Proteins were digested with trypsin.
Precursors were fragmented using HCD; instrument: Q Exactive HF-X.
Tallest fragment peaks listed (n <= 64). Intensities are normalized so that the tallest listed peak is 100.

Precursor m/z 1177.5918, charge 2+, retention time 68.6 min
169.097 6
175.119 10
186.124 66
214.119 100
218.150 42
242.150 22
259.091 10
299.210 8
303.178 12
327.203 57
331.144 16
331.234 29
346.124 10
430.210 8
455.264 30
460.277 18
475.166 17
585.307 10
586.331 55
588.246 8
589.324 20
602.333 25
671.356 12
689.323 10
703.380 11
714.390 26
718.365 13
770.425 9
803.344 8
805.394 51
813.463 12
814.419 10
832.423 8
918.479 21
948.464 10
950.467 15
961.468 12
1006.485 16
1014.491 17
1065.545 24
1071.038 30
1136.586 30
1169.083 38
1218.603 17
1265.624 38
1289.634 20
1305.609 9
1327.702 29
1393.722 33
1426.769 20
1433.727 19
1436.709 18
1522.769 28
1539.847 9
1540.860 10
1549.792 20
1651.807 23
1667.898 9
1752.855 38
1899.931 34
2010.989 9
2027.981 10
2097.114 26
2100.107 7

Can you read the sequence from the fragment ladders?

At charge 2+, a precursor m/z of 1177.5918 gives a neutral mass of 2353.169 Da.

y fragments, read from the C-terminus, starting with one water and one proton (19.018):
y2 218.150: +199.132 = a gap that may be A + K (this step gives no order)
y3 331.234: +113.084 = L/I
y4 460.277: +129.043 = E
y5 589.324: +129.047 = E
y6 718.365: +129.041 = E
y7 805.394: +87.029 = S
y8 918.479: +113.085 = L/I
y9 1065.545: +147.066 = F
y10 1136.586: +71.041 = A
y11 1265.624: +129.038 = E
y12 1393.722: +128.098 = K
y13 1522.769: +129.047 = E
y14 1651.807: +129.038 = E
y15 1752.855: +101.048 = T
y16 1899.931: +147.076 = F
y17 2027.981: +128.050 = Q
Difference between MH+ and the last y ion: 326.20 = a gap, left open

b series | from N-terminus | start H+ (1.007):
b2 214.119: +213.112 = a gap that may be G + R, or N + V (this step gives no order)
b3 327.203: +113.084 = L/I
b4 455.264: +128.061 = Q
b5 602.333: +147.069 = F
b6 703.380: +101.047 = T
b7 832.423: +129.043 = E
b8 961.468: +129.045 = E
b10 1218.603: +257.135 = a gap that may be A + W, or E + K, or R + T (this step gives no order)
b11 1289.634: +71.031 = A
b12 1436.709: +147.075 = F
b13 1549.792: +113.083 = L/I

Sequence with mass gaps: [gap 213.112]LQFTEEKEAFLSEEEL[gap 199.132]. Mass does not tell L from I, so L stands for either.

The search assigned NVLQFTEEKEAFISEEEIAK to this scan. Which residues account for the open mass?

Gap 213.112 -> NV (213.111)
Gap 199.132 -> AK (199.132)
Its calculated mass is 2353.169 Da, and the precursor gives 2353.169.

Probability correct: 99%
Ions assigned: 218.150 (y2); 331.234 (y3); 460.277 (y4); 589.324 (y5); 718.365 (y6); 805.394 (y7); 918.479 (y8); 1065.545 (y9); 1136.586 (y10); 1265.624 (y11); 1393.722 (y12); 1522.769 (y13); 1651.807 (y14); 1752.855 (y15); 1899.931 (y16); 950.467 (y16²⁺); 2027.981 (y17); 1014.491 (y17²⁺); 1071.038 (y18²⁺); 214.119 (b2); 327.203 (b3); 455.264 (b4); 602.333 (b5); 703.380 (b6); 832.423 (b7); 961.468 (b8); 1218.603 (b10); 1289.634 (b11); 1436.709 (b12); 1549.792 (b13); 585.307 (b5-NH3); 186.124 (a2); 299.210 (a3); 1169.083 (precursor-NH3²⁺); 242.150 (int LQ); 259.091 (int EE); 346.124 (int SEE); 475.166 (int SEEE)